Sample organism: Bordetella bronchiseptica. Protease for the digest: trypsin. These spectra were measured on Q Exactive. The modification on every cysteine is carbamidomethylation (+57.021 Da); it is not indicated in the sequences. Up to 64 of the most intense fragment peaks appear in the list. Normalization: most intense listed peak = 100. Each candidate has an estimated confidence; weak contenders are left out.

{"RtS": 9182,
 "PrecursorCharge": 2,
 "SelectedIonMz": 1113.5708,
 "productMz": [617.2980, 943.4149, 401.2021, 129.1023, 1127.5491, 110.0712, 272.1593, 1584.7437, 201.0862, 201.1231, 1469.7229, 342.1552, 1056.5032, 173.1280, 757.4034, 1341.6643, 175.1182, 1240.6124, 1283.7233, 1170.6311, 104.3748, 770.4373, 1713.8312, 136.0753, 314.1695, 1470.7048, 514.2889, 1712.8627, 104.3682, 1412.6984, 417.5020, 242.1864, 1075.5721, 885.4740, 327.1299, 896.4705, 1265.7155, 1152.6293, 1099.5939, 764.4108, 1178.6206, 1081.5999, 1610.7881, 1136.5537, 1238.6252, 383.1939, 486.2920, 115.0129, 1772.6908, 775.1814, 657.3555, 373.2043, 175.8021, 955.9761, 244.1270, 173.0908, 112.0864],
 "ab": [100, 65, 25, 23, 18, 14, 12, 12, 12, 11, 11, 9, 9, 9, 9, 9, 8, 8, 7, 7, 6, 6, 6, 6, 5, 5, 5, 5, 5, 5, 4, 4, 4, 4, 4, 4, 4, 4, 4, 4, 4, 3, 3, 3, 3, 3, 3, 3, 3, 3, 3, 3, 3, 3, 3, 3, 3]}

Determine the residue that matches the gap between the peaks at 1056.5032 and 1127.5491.
Here the gap is 71.0459, a match for alanine (A) with its residue mass of 71.0371.

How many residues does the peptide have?
22 residues in total.

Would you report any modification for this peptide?
None to report.

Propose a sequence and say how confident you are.
SLAELKDGATIAIPNDPSNSGR
Probability correct: 99%
Alternatives: none

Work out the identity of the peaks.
{"y1": 175.1182, "y6": 617.2980, "y9": 943.4149, "y10": 1056.5032, "y11": 1127.5491, "y12": 1240.6124, "y13": 1341.6643, "y14": 1412.6984, "y15": 1469.7229, "y16": 1584.7437, "y17": 1712.8627, "b2": 201.1231, "b3": 272.1593, "b4": 401.2021, "b5": 514.2889, "b7": 757.4034, "b9": 885.4740, "b11": 1099.5939, "b12": 1170.6311, "b13": 1283.7233, "b4-H2O": 383.1939, "b11-H2O": 1081.5999, "b12-H2O": 1152.6293, "b13-H2O": 1265.7155, "a2": 173.1280, "a4": 373.2043, "a5": 486.2920, "int(AT)": 173.0908, "int(AE)": 201.0862, "int(LK)": 242.1864, "int(KD)": 244.1270, "int(LAE)": 314.1695, "int(PND)": 327.1299, "imm. R-NH3": 112.0864}

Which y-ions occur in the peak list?
y1, y6, y9, y10, y11, y12, y13, y14, y15, y16 and y17.